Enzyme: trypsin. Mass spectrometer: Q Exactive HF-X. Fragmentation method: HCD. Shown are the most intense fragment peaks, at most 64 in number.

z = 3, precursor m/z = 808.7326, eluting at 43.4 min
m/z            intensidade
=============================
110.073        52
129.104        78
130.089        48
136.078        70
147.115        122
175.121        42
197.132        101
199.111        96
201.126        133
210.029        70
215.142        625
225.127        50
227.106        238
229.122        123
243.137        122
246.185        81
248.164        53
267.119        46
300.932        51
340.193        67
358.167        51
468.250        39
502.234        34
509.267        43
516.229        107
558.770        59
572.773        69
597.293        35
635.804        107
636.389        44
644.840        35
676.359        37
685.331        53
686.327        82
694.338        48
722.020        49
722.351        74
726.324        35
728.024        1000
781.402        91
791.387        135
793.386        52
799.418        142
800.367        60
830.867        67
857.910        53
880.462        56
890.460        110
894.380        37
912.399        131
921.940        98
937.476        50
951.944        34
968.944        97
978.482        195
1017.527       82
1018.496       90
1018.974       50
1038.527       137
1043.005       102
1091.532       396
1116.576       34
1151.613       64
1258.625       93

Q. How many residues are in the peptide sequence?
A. 20 residues in total.

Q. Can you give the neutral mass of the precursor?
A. Subtract 1.00728 from the m/z and multiply the result by 3: 2423.176 Da.

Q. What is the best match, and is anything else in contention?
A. EIPEIQEC(cam)HHITGEDNYLVK (prob. 0.99)

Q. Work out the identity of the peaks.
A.
m/z 110.073: immonium H
m/z 129.104: y1-H2O
m/z 130.089: y1-NH3
m/z 136.078: immonium Y
m/z 147.115: y1
m/z 215.142: a2
m/z 225.127: b2-H2O
m/z 243.137: b2
m/z 246.185: y2
m/z 340.193: b3
m/z 468.250: int. PEIQ
m/z 597.293: int. PEIQE
m/z 644.840: y11^2
m/z 685.331: b11-NH3^2
m/z 728.024: y18^3
m/z 793.386: y13^2
m/z 857.910: y14^2
m/z 880.462: y7
m/z 921.940: y15^2
m/z 937.476: y8
m/z 978.482: y16^2
m/z 1038.527: y9
m/z 1043.005: y17^2
m/z 1091.532: y18^2
m/z 1151.613: y10